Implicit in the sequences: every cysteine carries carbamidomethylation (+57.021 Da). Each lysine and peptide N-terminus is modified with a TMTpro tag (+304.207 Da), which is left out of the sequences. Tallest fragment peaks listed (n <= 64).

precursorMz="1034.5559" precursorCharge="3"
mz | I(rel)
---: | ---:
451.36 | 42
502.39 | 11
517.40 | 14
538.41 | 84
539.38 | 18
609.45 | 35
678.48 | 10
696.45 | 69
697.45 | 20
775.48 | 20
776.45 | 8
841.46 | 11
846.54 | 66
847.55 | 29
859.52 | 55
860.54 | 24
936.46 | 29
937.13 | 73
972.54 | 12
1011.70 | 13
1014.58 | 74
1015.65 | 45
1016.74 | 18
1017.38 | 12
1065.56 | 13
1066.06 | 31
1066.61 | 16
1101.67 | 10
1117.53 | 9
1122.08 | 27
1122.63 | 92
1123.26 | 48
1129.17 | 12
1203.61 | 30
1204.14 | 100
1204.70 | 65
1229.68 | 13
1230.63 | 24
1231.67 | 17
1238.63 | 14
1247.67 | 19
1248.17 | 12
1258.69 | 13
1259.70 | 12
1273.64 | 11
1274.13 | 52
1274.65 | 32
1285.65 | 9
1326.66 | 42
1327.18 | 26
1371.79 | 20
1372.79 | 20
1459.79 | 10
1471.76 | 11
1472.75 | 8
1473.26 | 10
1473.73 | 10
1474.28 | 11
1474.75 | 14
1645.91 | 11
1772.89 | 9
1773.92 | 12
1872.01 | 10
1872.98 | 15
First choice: LVEEAPAPFLSDAQVEELYSASK 99%
PTMs: only the fixed ones
Formula: C128[13C]14H223N27[15N]4O45
Theoretical neutral mass: 3100.6465 Da
Matched intensity: 54%
Backbone bonds with an ion: 15 of 22
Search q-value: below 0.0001
Protein match: biotin carboxylase (KY5_5057c, A0A291QF60)
Location: 237-259
Taxon: Streptomyces formicae
Order not fixed by the main ion series: L1-V2, P6-A7, P8-F9, S11-Q14
Fragment annotation: y1 at 451.36 | b2 at 517.40 | y2 at 538.41 | y2 13C at 539.38 | y3 at 609.45 | y4-H2O at 678.48 | y4 at 696.45 | y4 13C at 697.45 | b4 at 775.48 | b4 13C at 776.45 | y5-H2O at 841.46 | b5 at 846.54 | b5 13C at 847.55 | y5 at 859.52 | y5 13C at 860.54 | b15²⁺ at 936.46 | y6 at 972.54 | b7 at 1014.58 | b7 13C at 1015.65 | b17²⁺ at 1065.56 | y7 at 1101.67 | b18²⁺ at 1122.08 | b19²⁺ at 1203.61 | y8 at 1230.63 | y8 13C at 1231.67 | b9 at 1258.69 | b9 13C at 1259.70 | b21-H2O²⁺ at 1273.64 | b22²⁺ at 1326.66 | b10 at 1371.79 | b10 13C at 1372.79 | b14 at 1772.89 | b15 at 1872.01

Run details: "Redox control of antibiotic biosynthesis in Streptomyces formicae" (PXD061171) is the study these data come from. Sample origin: Streptomyces formicae. The sample: material: whole-cell biomass; medium: SFM agar; time: 5 days growth. The peptides come from proteins digested with trypsin. The instrument was Orbitrap Eclipse, and the fragmentation method was CID. Fragment m/z values are accurate only to about 0.5.